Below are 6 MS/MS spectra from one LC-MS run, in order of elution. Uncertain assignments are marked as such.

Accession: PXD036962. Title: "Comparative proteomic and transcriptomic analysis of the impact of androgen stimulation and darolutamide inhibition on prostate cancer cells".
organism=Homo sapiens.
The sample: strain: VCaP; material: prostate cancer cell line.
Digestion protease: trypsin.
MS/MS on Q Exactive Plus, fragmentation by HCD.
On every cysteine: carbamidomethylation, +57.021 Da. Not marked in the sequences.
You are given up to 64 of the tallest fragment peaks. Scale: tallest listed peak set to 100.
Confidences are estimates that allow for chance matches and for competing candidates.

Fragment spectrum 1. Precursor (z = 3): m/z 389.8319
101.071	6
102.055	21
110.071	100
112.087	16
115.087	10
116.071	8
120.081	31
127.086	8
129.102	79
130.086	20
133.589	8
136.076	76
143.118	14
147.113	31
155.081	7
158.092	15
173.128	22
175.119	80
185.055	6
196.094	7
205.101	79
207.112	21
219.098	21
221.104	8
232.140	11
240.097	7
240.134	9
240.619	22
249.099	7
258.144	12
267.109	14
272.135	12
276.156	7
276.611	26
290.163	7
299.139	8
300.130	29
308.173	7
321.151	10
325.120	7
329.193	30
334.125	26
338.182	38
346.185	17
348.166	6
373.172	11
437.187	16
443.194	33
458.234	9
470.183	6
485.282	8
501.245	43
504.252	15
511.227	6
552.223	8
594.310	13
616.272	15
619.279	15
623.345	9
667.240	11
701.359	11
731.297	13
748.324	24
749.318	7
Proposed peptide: (fo)-DRHDDYYR
Confidence: 85%
Explained peaks: 110.07 [imm. H] | 112.09 [imm. R-NH3] | 136.08 [imm. Y] | 158.09 [y1-NH3] | 175.12 [y1] | 219.10 [b3++] | 272.14 [a2] | 276.61 [b4++] | 300.13 [b2] | 325.12 [b5-H2O++] | 334.13 [b5++] | 338.18 [y2] | 437.19 [b3] | 501.25 [y3] | 616.27 [y4] | 667.24 [b5] | 731.30 [y5]

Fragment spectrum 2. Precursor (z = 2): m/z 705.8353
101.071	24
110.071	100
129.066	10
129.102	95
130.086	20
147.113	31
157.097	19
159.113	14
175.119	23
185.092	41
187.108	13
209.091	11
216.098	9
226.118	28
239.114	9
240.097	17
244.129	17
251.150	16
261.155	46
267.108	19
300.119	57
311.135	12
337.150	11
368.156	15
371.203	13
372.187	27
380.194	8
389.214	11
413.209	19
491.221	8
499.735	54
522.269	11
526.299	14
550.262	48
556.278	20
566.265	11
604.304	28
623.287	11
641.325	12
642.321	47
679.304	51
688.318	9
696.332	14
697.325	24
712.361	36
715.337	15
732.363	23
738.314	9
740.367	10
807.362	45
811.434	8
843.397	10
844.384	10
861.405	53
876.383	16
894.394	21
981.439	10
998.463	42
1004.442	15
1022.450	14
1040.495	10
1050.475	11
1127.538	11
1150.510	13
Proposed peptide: (fo)-GVDLHEQSQQNK
Confidence: 90%
Explained peaks: 101.07 [imm. Q] | 110.07 [imm. H] | 129.10 [y1-H2O] | 130.09 [y1-NH3] | 147.11 [y1] | 157.10 [a2] | 185.09 [b2] | 216.10 [int QS] | 239.11 [int HE-CO] | 244.13 [y2-NH3] | 251.15 [int LH] | 261.16 [y2] | 267.11 [int HE] | 300.12 [b3] | 371.20 [y3-H2O] | 372.19 [y3-NH3] | 380.19 [int LHE] | 389.21 [y3] | 491.22 [y8-NH3++] | 499.74 [y8++] | 522.27 [a5] | 550.26 [b5] | 556.28 [y9++] | 604.30 [y5] | 679.30 [b6] | 697.33 [p-NH3++] | 715.34 [y6-NH3] | 732.36 [y6] | 807.36 [b7] | 843.40 [y7-H2O] | 844.38 [y7-NH3] | 861.41 [y7] | 876.38 [b8-H2O] | 894.39 [b8] | 981.44 [y8-NH3] | 998.46 [y8] | 1004.44 [b9-H2O] | 1022.45 [b9] | 1150.51 [b10]

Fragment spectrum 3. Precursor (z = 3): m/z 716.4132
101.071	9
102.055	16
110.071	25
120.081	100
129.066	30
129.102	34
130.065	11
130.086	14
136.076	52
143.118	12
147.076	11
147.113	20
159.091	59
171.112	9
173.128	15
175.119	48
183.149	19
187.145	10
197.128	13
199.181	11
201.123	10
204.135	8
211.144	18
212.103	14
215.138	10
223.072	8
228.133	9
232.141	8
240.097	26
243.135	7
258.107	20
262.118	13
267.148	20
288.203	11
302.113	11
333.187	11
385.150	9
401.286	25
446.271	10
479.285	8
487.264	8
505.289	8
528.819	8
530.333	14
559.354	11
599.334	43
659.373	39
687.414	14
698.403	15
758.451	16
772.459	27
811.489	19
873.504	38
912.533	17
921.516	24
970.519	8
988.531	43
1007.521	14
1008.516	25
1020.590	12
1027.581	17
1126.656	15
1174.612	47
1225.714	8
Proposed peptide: KGIIINETSAVVYAQLLTGR selected as M+1
Confidence: 99%
Explained peaks: 101.07 [imm. Q] | 102.06 [imm. E] | 136.08 [imm. Y] | 175.12 [y1] | 232.14 [y2] | 333.19 [y3] | 446.27 [y4] | 505.29 [b10-H2O++] | 559.35 [y5] | 687.41 [y6] | 758.45 [y7] | 921.52 [y8] | 1020.59 [y9] | 1027.58 [b10] | 1126.66 [b11] | 1225.71 [b12]

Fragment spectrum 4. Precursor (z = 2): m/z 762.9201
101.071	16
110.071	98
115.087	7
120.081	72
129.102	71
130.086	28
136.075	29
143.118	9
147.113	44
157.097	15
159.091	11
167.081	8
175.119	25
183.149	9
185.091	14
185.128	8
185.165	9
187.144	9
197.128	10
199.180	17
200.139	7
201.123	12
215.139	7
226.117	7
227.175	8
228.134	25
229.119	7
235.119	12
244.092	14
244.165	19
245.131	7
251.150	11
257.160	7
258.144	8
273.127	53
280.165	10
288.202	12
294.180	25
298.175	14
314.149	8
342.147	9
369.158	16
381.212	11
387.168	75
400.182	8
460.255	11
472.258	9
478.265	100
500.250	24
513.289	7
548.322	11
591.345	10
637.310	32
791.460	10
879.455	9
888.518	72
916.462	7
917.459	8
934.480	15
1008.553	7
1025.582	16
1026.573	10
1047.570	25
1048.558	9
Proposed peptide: (fo)-MLNIHPSLLPSFK
Confidence: 85%
Explained peaks: 110.07 [imm. H] | 120.08 [imm. F] | 129.10 [y1-H2O] | 130.09 [y1-NH3] | 147.11 [y1] | 157.10 [int PS-CO] | 167.08 [int PS-H2O] | 185.09 [int PS] | 199.18 [int LL-CO] | 200.14 [int LN-CO] | 201.12 [int SL] | 227.18 [int LL] | 228.13 [int LN] | 235.12 [int HP] | 245.13 [a2] | 251.15 [int IH] | 273.13 [b2] | 280.17 [int PSL-H2O] | 294.18 [y2] | 298.18 [int PSL] | 369.16 [b3-H2O] | 381.21 [y3] | 387.17 [b3] | 460.26 [y4-H2O] | 472.26 [a4] | 478.27 [y4] | 500.25 [b4] | 513.29 [y9++] | 591.35 [y5] | 637.31 [b5] | 791.46 [y7] | 888.52 [y8] | 916.46 [b8-H2O] | 917.46 [b8-NH3] | 934.48 [b8] | 1008.55 [y9-NH3] | 1025.58 [y9] | 1047.57 [b9]

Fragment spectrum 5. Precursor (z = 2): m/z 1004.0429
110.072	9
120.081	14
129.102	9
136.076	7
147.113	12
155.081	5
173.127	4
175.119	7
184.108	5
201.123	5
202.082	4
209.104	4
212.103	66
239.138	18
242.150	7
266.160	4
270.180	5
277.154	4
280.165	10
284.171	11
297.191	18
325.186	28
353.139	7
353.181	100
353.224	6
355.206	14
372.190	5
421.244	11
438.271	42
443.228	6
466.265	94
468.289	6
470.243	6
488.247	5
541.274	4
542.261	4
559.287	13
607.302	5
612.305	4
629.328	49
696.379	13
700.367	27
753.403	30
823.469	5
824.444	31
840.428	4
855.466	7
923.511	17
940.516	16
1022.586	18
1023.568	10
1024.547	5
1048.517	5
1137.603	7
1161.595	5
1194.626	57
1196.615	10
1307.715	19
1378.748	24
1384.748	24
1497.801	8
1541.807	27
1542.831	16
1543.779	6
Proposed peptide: (fo)-IPNIYAIGDVVAGPMLAHK
Confidence: 90%
Explained peaks: 110.07 [imm. H] | 129.10 [y1-H2O] | 136.08 [imm. Y] | 147.11 [y1] | 155.08 [int GP] | 184.11 [int PN-CO] | 209.10 [int AH] | 212.10 [int PN] | 239.14 [b2] | 242.15 [int AIG] | 266.16 [y2-H2O] | 270.18 [int VVA] | 277.15 [int IY] | 284.17 [y2] | 325.19 [a3] | 353.18 [b3] | 355.21 [y3] | 438.27 [a4] | 466.27 [b4] | 468.29 [y4] | 488.25 [int PNIY] | 559.29 [int PNIYA] | 612.31 [b5-NH3] | 629.33 [b5] | 696.38 [y6] | 700.37 [b6] | 753.40 [y7] | 824.44 [y8] | 923.51 [y9] | 1022.59 [y10] | 1137.60 [y11] | 1194.63 [y12] | 1307.72 [y13] | 1378.75 [y14] | 1541.81 [y15]

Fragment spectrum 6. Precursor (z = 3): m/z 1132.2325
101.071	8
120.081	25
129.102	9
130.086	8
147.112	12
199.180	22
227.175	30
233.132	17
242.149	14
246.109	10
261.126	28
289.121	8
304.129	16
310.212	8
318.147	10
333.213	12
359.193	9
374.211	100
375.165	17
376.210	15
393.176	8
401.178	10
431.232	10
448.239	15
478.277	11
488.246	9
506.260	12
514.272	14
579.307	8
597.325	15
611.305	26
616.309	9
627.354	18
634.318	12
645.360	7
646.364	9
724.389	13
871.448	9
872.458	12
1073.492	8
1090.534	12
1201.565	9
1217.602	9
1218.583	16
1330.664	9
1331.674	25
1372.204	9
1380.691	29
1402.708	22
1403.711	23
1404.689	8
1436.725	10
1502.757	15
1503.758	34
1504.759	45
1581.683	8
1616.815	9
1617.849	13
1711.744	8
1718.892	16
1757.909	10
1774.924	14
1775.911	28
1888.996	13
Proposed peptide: FSSALQPGTLLDLLQVEGMKIEEESEAMAEK selected as M+1
Confidence: 60%
Explained peaks: 101.07 [imm. Q] | 120.08 [imm. F] | 129.10 [y1-H2O] | 130.09 [y1-NH3] | 147.11 [y1] | 304.13 [b3-H2O] | 375.17 [b4-H2O] | 393.18 [b4] | 488.25 [b5-H2O] | 506.26 [b5] | 616.31 [b6-H2O] | 634.32 [b6] | 1380.69 [y25++]